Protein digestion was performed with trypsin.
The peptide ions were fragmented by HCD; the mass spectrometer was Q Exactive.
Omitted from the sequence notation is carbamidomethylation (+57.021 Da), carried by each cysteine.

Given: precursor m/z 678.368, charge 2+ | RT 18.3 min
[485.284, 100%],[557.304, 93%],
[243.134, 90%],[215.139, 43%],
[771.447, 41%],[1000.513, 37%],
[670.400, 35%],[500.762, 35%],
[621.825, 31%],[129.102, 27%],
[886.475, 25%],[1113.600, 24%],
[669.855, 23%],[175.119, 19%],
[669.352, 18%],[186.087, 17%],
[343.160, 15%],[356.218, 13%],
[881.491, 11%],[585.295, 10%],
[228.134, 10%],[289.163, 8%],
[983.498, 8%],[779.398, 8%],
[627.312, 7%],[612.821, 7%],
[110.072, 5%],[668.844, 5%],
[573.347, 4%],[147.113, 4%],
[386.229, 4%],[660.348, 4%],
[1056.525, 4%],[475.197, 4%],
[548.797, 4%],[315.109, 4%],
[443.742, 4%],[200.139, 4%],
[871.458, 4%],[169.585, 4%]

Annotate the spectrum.
175.119 y1 | 200.139 internal LN-CO | 215.139 a2 | 228.134 internal LN | 243.134 b2 | 289.163 y2 | 343.160 internal LND | 356.218 b3 | 386.229 y7(2+) | 443.742 y8(2+) | 485.284 y4 | 500.762 y9(2+) | 548.797 y10-NH3(2+) | 557.304 y10(2+) | 612.821 y11-H2O(2+) | 621.825 y11(2+) | 669.855 p-NH3(2+) | 670.400 y6 | 771.447 y7 | 871.458 b8 | 886.475 y8 | 983.498 y9-NH3 | 1000.513 y9 | 1113.600 y10

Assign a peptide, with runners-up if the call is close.
LELNDTGKPVNR, 99%

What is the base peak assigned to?
The peak at m/z 485.284 is assigned to y4, which represents the last 4 residues (PVNR), charge 1+.

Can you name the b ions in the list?
b2, b3 and b8.